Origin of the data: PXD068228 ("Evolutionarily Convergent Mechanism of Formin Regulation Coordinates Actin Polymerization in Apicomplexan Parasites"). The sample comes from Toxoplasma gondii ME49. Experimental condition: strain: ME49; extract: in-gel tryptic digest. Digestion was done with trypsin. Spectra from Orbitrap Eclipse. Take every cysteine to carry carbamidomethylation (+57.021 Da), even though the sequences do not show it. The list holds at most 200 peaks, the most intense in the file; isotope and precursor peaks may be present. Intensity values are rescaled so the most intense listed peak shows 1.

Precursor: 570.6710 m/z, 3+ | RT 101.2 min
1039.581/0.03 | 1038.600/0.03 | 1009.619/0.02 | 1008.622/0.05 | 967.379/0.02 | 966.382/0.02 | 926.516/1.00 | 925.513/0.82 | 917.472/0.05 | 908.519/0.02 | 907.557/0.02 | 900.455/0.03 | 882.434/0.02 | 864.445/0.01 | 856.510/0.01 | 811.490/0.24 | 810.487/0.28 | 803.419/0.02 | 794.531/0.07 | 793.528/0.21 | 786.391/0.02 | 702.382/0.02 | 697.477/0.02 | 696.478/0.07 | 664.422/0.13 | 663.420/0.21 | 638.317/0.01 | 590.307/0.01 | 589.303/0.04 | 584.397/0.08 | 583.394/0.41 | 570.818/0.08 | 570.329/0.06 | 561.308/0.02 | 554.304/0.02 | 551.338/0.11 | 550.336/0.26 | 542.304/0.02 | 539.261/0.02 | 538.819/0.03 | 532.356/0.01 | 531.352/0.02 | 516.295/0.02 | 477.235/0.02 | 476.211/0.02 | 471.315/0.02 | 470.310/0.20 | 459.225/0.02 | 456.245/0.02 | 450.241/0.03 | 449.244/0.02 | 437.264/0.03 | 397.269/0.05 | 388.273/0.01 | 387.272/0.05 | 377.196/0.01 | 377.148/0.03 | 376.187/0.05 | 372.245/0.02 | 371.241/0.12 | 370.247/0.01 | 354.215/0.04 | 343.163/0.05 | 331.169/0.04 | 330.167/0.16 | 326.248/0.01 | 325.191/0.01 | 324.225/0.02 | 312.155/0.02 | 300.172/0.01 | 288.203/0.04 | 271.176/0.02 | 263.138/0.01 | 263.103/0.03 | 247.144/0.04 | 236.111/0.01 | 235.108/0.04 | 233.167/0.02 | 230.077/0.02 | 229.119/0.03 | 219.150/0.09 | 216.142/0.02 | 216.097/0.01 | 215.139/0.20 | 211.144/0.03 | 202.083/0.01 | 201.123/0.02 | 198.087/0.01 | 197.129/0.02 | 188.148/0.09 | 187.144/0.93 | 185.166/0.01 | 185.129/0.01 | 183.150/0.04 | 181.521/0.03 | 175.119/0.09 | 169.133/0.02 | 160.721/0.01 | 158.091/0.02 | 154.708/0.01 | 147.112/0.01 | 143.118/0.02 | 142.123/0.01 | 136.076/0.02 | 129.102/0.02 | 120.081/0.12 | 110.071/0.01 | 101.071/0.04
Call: VFNDLITNPLIVPVR
Estimated probability: 99%
Formula: C80H132N20O21
Calculated mass: 1708.9876 Da
Matched intensity: 25%
Source protein: Ribosome biogenesis protein BOP1 homolog (TGME49_301390, A0A125YLE8)
Measured neutral mass: 1708.991 Da
Peak identities: 120.081 = immonium F, 158.091 = y1-NH3, 175.119 = y1, 219.150 = a2, 247.144 = b2, 343.163 = internal-NDL, 354.215 = y3-NH3, 371.241 = y3, 372.245 = y3 isotope, 377.148 = internal-FND, 397.269 = y7++, 456.245 = internal-NDLI, 470.310 = y4, 471.315 = y4 isotope, 476.211 = b4, 561.308 = a5, 583.394 = y5, 584.397 = y5 isotope, 589.303 = b5, 590.307 = b5 isotope, 696.478 = y6, 697.477 = y6 isotope, 702.382 = b6, 793.528 = y7, 794.531 = y7 isotope, 900.455 = b8-NH3, 917.472 = b8, 1008.622 = y9, 1009.619 = y9 isotope